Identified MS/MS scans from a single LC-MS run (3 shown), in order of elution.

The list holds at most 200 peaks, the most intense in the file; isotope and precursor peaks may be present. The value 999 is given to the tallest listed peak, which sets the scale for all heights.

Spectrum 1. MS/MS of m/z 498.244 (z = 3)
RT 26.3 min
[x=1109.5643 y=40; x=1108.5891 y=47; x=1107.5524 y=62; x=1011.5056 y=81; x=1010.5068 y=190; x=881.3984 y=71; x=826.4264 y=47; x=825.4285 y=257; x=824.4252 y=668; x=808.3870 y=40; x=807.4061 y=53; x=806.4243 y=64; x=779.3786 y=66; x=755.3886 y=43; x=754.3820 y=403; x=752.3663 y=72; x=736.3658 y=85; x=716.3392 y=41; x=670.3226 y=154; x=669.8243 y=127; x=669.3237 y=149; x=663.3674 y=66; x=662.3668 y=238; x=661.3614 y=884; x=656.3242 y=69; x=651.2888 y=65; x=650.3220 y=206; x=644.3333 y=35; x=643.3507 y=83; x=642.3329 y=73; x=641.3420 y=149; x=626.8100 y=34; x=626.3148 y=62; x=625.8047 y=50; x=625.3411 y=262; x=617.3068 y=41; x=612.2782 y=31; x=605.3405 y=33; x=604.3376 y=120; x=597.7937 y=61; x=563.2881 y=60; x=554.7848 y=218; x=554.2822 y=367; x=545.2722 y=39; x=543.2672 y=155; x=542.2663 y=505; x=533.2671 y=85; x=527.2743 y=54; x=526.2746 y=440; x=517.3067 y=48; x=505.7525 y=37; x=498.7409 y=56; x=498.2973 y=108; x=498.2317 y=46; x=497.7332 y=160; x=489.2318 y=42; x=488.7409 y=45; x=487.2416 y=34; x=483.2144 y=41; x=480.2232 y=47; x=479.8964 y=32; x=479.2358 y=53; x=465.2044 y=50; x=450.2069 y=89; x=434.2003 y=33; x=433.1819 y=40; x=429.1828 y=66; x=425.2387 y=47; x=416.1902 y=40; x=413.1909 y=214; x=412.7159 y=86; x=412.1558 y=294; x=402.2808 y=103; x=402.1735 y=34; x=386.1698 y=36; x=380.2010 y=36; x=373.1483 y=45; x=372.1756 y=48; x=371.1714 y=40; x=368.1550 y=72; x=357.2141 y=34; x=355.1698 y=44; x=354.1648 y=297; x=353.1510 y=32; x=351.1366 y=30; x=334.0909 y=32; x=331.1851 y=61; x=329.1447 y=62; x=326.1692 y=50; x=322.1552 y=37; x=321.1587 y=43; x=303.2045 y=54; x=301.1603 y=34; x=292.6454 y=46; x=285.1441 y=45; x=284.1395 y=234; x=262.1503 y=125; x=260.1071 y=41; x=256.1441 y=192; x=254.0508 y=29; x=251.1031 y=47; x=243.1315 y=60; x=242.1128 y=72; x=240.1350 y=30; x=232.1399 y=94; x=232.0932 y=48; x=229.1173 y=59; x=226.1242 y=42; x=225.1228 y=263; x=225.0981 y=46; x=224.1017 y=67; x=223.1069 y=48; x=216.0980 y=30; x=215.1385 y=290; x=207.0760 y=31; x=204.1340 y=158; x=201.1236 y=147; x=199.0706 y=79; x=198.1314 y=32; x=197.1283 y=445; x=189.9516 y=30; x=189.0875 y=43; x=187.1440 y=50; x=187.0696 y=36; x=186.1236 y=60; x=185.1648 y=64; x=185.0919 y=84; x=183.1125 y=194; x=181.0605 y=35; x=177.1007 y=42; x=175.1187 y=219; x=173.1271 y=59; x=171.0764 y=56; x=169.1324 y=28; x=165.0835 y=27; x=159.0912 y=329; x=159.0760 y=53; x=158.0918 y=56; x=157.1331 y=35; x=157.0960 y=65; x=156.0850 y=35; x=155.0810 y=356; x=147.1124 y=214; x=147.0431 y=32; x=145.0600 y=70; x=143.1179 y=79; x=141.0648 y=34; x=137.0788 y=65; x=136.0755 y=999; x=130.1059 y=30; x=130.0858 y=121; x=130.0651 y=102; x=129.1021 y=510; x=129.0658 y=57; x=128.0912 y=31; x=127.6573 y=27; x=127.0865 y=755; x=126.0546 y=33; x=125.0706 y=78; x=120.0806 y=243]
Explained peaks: y1 +K (147.1124) | y3 +RV (402.2808) | y4 +D (517.3067) | y5 +S (604.3376) | y6 +G (661.3614) | y6^2+ (331.1851) | y7 +Y (824.4252) | y7^2+ (412.7159) | y8 +W (1010.5068) | y8^2+ (505.7525) | y9 +P (1107.5524) | y9^2+ (554.2822) | y10^2+ +S (597.7937) | y11^2+ +G (626.3148) | y13^3+ +PS (479.2358) | b2 +GP (155.0810) | b3 +S (242.1128) | b5 +GS (386.1698) | b6 +P (483.2144) | y1-H2O (129.1021) | y1-NH3 (130.0858) | y6-H2O (643.3507) | y6-NH3 (644.3333) | y7-NH3 (807.4061) | y9-H2O^2+ (545.2722) | y11-H2O^2+ (617.3068) | b3-H2O (224.1017) | b5-H2O (368.1550) | b6-H2O (465.2044) | b7-H2O (651.2888) | a2 (127.0865) | internal-SGS (232.0932) | internal-PSGS (329.1447) | internal-SPW (371.1714) | internal-GSDR (416.1902) | internal-PSGSPW (612.2782) | imm Y (136.0755) | imm W (159.0912) | a2 13C (128.0912) | y1-H2O 13C (130.1059) | imm Y 13C (137.0788) | b2 13C (156.0850) | y9^2+ 13C (554.7848) | y5 13C (605.3405) | y6 13C (662.3668) | y6 13C2 (663.3674) | y7 13C (825.4285) | y7 13C2 (826.4264) | y8 13C (1011.5056)
Possible peptides:
- GPSGSPWYGSDRVK: 99%

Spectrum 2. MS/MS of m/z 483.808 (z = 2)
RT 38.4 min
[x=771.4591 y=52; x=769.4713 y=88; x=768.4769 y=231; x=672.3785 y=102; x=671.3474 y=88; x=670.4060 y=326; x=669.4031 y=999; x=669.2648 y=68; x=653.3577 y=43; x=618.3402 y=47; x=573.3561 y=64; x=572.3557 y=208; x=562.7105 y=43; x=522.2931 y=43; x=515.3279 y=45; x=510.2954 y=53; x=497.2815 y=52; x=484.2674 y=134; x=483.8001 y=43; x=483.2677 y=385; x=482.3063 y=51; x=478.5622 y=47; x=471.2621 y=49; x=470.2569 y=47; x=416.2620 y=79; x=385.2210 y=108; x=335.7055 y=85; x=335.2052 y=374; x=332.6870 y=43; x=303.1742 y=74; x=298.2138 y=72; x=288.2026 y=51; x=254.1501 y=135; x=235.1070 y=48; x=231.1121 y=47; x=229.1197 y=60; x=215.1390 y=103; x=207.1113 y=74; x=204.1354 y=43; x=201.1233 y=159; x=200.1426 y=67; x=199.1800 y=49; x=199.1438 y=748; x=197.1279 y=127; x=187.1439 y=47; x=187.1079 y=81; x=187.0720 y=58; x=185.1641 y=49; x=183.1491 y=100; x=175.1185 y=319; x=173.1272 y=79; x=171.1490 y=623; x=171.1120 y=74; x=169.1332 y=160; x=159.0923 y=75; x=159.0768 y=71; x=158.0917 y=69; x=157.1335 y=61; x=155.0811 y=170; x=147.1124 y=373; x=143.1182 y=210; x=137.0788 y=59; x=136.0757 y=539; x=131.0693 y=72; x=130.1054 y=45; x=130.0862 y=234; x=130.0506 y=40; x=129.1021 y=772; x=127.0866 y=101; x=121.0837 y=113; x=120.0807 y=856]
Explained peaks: y1 +R (175.1185) | y3 +GA (303.1742) | y4 +I (416.2620) | y5 +V (515.3279) | y6 +G (572.3557) | y7 +P (669.4031) | y7^2+ (335.2052) | y8 +V (768.4769) | b2 +VV (199.1438) | b3 +V (298.2138) | y1-NH3 (158.0917) | a2 (171.1490) | internal-VPG (254.1501) | y7^2+ 13C (335.7055) | y6 13C (573.3561) | y7 13C (670.4060)
Possible peptides:
- VVVPGVIGAR: 99%

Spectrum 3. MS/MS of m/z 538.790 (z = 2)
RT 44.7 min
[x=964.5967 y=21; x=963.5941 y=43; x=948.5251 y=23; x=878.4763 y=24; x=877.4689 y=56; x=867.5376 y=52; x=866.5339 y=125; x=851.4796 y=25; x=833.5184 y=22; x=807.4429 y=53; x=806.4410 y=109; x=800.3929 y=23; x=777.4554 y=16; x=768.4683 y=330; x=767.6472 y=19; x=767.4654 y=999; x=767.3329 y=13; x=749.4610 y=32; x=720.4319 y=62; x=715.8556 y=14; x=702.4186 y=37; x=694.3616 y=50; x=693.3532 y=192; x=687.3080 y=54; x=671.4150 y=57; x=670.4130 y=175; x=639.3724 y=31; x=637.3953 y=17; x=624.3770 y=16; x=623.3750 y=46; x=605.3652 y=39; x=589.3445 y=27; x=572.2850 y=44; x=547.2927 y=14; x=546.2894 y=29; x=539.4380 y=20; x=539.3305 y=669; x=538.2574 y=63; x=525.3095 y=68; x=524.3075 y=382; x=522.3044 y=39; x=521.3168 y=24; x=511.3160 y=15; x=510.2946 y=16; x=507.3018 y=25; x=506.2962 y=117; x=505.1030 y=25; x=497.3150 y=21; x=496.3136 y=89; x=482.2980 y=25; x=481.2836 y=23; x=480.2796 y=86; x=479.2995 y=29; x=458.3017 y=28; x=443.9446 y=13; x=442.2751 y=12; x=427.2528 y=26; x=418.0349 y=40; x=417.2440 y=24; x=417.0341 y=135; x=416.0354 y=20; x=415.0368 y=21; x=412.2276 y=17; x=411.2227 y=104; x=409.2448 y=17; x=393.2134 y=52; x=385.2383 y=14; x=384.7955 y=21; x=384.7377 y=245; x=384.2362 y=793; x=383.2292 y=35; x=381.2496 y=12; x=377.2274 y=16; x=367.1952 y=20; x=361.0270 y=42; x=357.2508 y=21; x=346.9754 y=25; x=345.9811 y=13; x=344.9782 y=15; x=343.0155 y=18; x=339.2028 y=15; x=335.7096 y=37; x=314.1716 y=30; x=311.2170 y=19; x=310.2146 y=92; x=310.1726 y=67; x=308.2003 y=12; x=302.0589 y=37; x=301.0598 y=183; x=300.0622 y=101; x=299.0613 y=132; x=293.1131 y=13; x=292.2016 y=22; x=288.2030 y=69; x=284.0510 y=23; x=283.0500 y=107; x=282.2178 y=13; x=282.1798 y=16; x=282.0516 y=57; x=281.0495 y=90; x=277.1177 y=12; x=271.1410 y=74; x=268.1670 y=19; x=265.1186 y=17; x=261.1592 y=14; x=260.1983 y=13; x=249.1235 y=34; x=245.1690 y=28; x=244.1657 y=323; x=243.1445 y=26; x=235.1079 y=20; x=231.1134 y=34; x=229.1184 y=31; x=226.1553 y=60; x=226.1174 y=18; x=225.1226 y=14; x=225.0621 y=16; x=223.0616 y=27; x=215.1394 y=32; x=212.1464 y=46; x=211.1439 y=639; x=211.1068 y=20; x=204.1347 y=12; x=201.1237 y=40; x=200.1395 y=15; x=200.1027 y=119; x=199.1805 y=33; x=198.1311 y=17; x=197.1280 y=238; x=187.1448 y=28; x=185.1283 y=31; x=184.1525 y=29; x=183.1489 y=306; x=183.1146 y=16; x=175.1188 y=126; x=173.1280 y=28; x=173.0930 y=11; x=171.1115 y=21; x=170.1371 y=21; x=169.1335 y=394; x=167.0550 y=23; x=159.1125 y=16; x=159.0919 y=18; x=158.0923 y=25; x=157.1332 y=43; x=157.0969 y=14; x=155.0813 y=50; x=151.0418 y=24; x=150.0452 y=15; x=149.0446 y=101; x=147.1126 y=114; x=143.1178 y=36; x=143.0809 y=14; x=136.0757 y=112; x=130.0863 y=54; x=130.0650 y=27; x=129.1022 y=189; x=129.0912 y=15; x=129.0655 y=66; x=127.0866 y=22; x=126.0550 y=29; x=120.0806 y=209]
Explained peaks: y1 +R (175.1188) | y2 +I (288.2030) | y3 +E (417.2440) | y4 +E (546.2894) | y5 +F (693.3532) | y6 +I (806.4410) | y7 +A (877.4689) | y8 +A (948.5251) | b2 +GA (129.0655) | b3 +A (200.1027) | b4 +A (271.1410) | y1-NH3 (158.0923) | a4 (243.1445) | imm F (120.0806) | y4 13C (547.2927) | y5 13C (694.3616) | y6 13C (807.4429) | y7 13C (878.4763)
Possible peptides:
- GAAAIFEEIR: 90%

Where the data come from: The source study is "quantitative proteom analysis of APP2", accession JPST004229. The sample originates from Arabidopsis thaliana. Digestion protease: trypsin. Spectra were recorded on Orbitrap Exploris 480 using HCD fragmentation.